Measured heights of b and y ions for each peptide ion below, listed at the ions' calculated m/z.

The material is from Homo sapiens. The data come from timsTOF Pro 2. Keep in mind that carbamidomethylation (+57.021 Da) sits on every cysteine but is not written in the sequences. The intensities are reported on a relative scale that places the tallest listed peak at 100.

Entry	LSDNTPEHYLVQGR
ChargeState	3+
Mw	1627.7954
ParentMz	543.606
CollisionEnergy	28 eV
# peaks
- 1269.6110, 5 "b11"
- 1199.6167, 9 "y10"
- 1098.5691, 23 "y9"
- 1057.4585, 5 "b9"
- 1001.5163, 30 "y8"
- 872.4737, 20 "y7"
- 758.3630, 21 "y13^2+"
- 757.3363, 30 "b7"
- 735.4148, 37 "y6"
- 727.8492, 23 "b13^2+"
- 714.8469, 27 "y12^2+"
- 657.3335, 36 "y11^2+"
- 600.3120, 30 "y10^2+"
- 572.3515, 100 "y5"
- 549.7881, 45 "y9^2+"
- 529.2329, 20 "b9^2+"
- 501.2618, 40 "y8^2+"
- 459.2674, 20 "y4"
- 436.7405, 64 "y7^2+"
- 360.1990, 28 "y3"
- 201.1234, 10 "b2"

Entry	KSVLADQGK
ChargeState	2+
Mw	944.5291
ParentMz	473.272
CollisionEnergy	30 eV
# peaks
- 817.4414, 100 "y8"
- 742.4094, 17 "b7"
- 631.3409, 30 "y6"
- 614.3508, 38 "b6"
- 518.2569, 14 "y5"
- 499.3239, 84 "b5"
- 447.2198, 12 "y4"
- 428.2867, 69 "b4"
- 332.1928, 30 "y3"
- 204.1343, 59 "y2"

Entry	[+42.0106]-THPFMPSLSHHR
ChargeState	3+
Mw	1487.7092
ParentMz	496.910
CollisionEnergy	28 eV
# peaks
- 953.4550, 14 "b8"
- 840.3709, 14 "b7"
- 649.3528, 39 "y5"
- 604.8033, 56 "y10^2+"
- 589.2766, 29 "b10^2+"
- 536.2688, 62 "y4"
- 449.2368, 100 "y3"
- 325.1801, 17 "y5^2+"
- 312.1779, 24 "y2"
- 268.6380, 58 "y4^2+"

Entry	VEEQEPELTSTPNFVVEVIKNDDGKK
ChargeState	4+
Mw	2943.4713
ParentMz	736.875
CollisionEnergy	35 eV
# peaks
- 1490.8213, 12 "y13"
- 1343.7529, 16 "y12"
- 1244.6844, 11 "y11"
- 1243.5688, 24 "b11"
- 1165.6156, 5 "y21^2+"
- 1145.6161, 21 "y10"
- 1142.5211, 5 "b10"
- 1055.4891, 12 "b9"
- 1052.5679, 30 "y19^2+"
- 1016.5735, 5 "y9"
- 996.0258, 6 "y18^2+"
- 954.4415, 21 "b8"
- 945.5020, 33 "y17^2+"
- 917.5051, 32 "y8"
- 901.9860, 5 "y16^2+"
- 851.4622, 29 "y15^2+"
- 841.3574, 29 "b7"
- 804.4210, 13 "y7"
- 802.9358, 31 "y14^2+"
- 745.9143, 5 "y13^2+"
- 712.3148, 25 "b6"
- 676.3260, 21 "y6"
- 672.3801, 21 "y12^2+"
- 622.8459, 14 "y11^2+"
- 615.2620, 100 "b5"
- 573.3117, 9 "y10^2+"
- 562.2831, 5 "y5"
- 486.2195, 27 "b4"
- 459.2562, 16 "y8^2+"
- 447.2562, 38 "y4"
- 358.1609, 5 "b3"
- 332.2292, 17 "y3"
- 229.1183, 23 "b2"

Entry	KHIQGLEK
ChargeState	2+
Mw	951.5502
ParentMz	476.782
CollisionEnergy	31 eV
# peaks
- 824.4625, 77 "y7"
- 806.4519, 41 "b7"
- 687.4036, 45 "y6"
- 574.3195, 16 "y5"
- 446.2609, 53 "y4"
- 389.2395, 100 "y3"
- 379.2452, 95 "b3"

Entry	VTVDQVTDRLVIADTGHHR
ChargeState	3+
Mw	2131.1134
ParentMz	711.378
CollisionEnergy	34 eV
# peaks
- 1127.6055, 14 "b10"
- 916.9717, 32 "y16^2+"
- 906.4540, 16 "y8"
- 793.3700, 54 "y7"
- 722.3329, 66 "y6"
- 642.3457, 38 "b6"
- 607.3059, 16 "y5"
- 564.3064, 100 "b10^2+"
- 543.2773, 75 "b5"
- 506.2582, 58 "y4"
- 415.2187, 14 "b4"